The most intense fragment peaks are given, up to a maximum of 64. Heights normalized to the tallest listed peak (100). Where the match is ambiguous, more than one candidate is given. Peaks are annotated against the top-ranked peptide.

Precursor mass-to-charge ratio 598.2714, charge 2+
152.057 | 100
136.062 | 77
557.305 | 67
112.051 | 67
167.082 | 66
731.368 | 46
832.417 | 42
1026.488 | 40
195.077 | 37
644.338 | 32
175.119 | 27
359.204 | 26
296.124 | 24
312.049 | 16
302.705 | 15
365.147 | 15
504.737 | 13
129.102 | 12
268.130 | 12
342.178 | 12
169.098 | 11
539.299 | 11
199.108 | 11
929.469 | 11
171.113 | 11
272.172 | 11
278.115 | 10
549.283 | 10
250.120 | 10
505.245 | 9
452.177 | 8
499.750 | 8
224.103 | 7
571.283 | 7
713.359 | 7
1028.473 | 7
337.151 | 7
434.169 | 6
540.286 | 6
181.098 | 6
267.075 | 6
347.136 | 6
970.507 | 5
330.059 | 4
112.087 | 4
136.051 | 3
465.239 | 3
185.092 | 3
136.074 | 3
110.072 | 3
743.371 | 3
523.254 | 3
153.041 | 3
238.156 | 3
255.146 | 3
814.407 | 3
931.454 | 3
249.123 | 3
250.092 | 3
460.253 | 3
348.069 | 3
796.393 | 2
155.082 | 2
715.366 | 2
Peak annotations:
mz,ion
175.119,y1+
359.204,y3+
460.253,y4+
557.305,y5+
644.338,y6+
731.368,y7+
832.417,y8+
929.469,y9+
465.239,y9++
267.075,b2+
342.178,y3-NH3+
539.299,y5-H2O+
713.359,y7-H2O+
814.407,y8-H2O+
499.750,y10-H3PO4++
169.098,b2-H3PO4+
549.283,precursor-H3PO4++
112.087,immonium R-NH3
Peptide call: VS(ph)PTSSPTPSR
Reliability: firm, 98%
Modified residues: phosphorylation on S2
Bond coverage: 8 of 10
From protein: NIF domain-containing protein (NCU08948, V5IMU7)
Location: 11-21

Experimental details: Biological source: Neurospora crassa. Peptides were produced with trypsin as the protease. Data acquired on Q Exactive.